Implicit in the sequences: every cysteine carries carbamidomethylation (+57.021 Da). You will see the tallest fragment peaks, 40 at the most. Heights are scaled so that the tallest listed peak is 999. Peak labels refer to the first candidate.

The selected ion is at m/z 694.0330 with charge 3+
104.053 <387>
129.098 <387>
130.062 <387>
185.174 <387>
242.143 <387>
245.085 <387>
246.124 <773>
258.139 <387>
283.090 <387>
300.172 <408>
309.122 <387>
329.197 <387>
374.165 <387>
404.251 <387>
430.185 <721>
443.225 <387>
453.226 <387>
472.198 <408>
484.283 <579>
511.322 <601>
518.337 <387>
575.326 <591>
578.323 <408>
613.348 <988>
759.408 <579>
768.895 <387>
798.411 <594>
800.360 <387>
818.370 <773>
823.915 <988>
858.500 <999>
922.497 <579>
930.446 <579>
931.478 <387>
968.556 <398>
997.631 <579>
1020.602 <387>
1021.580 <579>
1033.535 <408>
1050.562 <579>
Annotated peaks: y5 = 575.326, y8 +SLF = 922.497, y9 +Q = 1050.562, b7 = 818.370, y5-CH4SO = 511.322, y9-NH3 = 1033.535, b7-H2O = 800.360, a2 = 246.124, imm. M = 104.053
Best candidate: CILTSENLVQSLFPM[Oxidation]LAK, probability 60%; or something unlisted, probability 40%
Neutral mass: 2079.077 Da

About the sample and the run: The sample is from Cyprinus carpio. Recorded for this sample: material: skin mucus; treatment: Ichthyophthirius multifiliis exposure by cohabitation; time: 1 day post-exposure; group: exposed 1 day. The peptides result from digestion with trypsin. Which instrument? TripleTOF 5600.